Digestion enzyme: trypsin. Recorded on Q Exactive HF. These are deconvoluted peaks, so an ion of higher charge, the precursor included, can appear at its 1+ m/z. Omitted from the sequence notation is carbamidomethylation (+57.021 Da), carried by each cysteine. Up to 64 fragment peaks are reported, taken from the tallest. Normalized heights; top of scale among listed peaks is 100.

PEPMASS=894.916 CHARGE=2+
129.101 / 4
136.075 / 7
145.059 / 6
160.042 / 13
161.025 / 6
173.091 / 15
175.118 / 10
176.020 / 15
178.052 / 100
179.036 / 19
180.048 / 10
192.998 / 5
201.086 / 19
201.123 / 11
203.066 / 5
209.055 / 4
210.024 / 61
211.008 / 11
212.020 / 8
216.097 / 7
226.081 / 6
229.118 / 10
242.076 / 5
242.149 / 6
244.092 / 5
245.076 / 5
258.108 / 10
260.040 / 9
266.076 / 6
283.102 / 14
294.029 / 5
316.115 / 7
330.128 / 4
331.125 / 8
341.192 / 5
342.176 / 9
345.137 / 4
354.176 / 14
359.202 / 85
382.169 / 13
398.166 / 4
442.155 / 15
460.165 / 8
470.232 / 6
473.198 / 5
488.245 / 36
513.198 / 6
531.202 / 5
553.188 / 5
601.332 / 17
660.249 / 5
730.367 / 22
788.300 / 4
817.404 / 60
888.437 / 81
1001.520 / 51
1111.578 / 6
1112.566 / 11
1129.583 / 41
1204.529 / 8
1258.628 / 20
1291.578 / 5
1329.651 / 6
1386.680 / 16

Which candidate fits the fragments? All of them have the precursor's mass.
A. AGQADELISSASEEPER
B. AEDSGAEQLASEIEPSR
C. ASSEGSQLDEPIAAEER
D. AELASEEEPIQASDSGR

B - AEDSGAEQLASEIEPSR. Matched fragment ions of the b and y series: 1 for A, 18 for B, 1 for C and 2 for D.

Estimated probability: 99%
Fragment assignments:
- 175.118: y(1) +R
- 359.202: y(3) +PS
- 488.245: y(4) +E
- 601.332: y(5) +I
- 730.367: y(6) +E
- 817.404: y(7) +S
- 888.437: y(8) +A
- 1001.520: y(9) +L
- 1129.583: y(10) +Q
- 1258.628: y(11) +E
- 1329.651: y(12) +A
- 1386.680: y(13) +G
- 201.086: b(2) +AE
- 316.115: b(3) +D
- 460.165: b(5) +SG
- 531.202: b(6) +A
- 660.249: b(7) +E
- 788.300: b(8) +Q
- 341.192: y(3)-H2O
- 342.176: y(3)-NH3
- 470.232: y(4)-H2O
- 1111.578: y(10)-H2O
- 1112.566: y(10)-NH3
- 442.155: b(5)-H2O
- 513.198: b(6)-H2O
- 173.091: a(2)
- 145.059: internal SG
- 203.066: internal DS
- 216.097: internal SGA
- 242.149: internal QL
- 245.076: internal ED
- 258.108: internal EQ
- 331.125: internal DSGA
- 345.137: internal SGAE